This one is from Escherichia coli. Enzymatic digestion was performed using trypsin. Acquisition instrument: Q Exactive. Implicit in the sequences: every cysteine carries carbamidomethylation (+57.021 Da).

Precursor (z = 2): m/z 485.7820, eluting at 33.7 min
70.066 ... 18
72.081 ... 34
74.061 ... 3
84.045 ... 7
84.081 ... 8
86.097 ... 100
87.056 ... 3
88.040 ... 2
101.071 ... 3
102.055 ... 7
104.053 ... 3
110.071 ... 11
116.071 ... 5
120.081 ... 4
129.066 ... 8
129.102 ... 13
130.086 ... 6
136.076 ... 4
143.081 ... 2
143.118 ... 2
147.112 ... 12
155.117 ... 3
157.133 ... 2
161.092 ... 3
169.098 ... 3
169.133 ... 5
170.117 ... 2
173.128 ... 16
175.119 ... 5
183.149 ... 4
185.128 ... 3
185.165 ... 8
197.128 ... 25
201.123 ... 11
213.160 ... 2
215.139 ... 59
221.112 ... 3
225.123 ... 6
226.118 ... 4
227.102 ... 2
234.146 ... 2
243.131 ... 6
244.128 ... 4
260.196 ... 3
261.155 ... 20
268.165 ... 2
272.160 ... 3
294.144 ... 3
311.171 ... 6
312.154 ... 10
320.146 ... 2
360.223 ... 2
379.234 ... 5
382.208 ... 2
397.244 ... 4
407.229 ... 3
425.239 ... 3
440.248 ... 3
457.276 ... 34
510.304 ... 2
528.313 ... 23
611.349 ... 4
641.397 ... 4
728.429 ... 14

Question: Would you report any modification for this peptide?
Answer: No, none.

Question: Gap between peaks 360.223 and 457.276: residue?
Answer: Observed 97.053, residue mass 97.053, matched to proline (P).

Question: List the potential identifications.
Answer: EISLAPVNK
Conf.: confident, 99%

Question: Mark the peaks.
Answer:
| m/z | ion |
|---|---|
| 70.066 | imm P |
| 72.081 | imm V |
| 84.045 | imm E-18 |
| 84.081 | imm K-17 |
| 86.097 | imm L/I |
| 87.056 | imm N |
| 102.055 | a1 |
| 129.102 | y1-18 |
| 130.086 | y1-17 |
| 147.112 | y1 |
| 157.133 | internal LA-28 |
| 169.098 | internal AP |
| 169.133 | internal PV-28 |
| 173.128 | internal IS-28 |
| 185.128 | internal LA |
| 197.128 | internal PV |
| 201.123 | internal IS |
| 215.139 | a2 |
| 225.123 | b2-18 |
| 243.131 | b2 |
| 244.128 | y2-17 |
| 261.155 | y2 |
| 268.165 | internal APV |
| 272.160 | internal SLA |
| 311.171 | internal PVN |
| 312.154 | b3-18 |
| 360.223 | y3 |
| 382.208 | internal APVN |
| 425.239 | b4-18 |
| 440.248 | y4-17 |
| 457.276 | y4 |
| 528.313 | y5 |
| 641.397 | y6 |
| 728.429 | y7 |

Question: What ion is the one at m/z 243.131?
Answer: For m/z 243.131, the assignment is b2: the first 2 residues (EI), charge 1+.

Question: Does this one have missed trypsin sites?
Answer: No missed cleavages.

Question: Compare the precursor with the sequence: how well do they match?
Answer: Expected m/z 485.7820; deviation -0.1 ppm.